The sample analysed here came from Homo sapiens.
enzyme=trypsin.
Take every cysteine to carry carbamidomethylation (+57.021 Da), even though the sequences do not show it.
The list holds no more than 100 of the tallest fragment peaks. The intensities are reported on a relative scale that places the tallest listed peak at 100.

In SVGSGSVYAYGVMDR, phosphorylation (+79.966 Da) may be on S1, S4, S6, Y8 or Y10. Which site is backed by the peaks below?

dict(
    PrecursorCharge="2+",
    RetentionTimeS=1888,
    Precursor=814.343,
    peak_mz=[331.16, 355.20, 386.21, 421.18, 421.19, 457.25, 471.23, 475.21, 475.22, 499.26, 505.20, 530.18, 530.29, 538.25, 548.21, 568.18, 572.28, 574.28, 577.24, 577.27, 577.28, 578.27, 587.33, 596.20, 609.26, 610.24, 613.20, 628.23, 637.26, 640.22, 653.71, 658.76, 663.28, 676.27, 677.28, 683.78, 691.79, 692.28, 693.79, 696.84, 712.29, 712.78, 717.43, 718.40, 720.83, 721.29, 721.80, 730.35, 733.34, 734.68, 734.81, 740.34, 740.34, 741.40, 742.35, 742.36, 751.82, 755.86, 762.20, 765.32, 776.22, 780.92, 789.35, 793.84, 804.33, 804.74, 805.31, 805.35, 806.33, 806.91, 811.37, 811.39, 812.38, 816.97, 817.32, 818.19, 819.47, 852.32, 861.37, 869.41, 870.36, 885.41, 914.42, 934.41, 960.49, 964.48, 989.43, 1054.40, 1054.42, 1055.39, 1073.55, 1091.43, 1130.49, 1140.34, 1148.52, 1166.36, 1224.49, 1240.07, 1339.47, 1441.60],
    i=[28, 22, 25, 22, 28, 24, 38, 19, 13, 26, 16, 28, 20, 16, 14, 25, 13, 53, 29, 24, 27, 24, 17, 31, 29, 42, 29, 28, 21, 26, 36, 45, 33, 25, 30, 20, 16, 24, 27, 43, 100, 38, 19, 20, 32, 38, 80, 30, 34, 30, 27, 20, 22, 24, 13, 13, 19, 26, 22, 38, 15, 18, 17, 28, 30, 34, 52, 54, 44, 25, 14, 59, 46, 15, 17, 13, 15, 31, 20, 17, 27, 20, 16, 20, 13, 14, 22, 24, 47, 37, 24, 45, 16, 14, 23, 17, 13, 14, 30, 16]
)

b(7) at 574.28, y(9) 2+ at 577.24 and y(8) at 1054.40 can be explained by Y8 but not by S6. The assignment to Y8 agrees with y(6) at 740.34, y(7) at 811.37 and b(8) at 817.32, while the assignment to Y10 does not. b(4) at 331.16, b(7) at 574.28 and y(9) 2+ at 577.24 can be explained by Y8 but not by S4. The modification sits at Y8, so the peptide is SVGSGSVY[+79.9663]AYGVMDR.

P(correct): 99%
Annotation: 331.16 (b(4)); 421.19 (y(3)); 475.21 (b(6)); 574.28 (b(7)); 577.24 (y(9) 2+); 577.27 (y(5)); 683.78 (y(12)-H2O 2+); 712.29 (y(13)-H2O 2+); 712.78 (y(13)-NH3 2+); 721.29 (y(13) 2+); 740.34 (y(6)); 805.35 (precursor-H2O 2+); 811.37 (y(7)); 817.32 (b(8)); 1054.40 (y(8)); 1441.60 (y(13))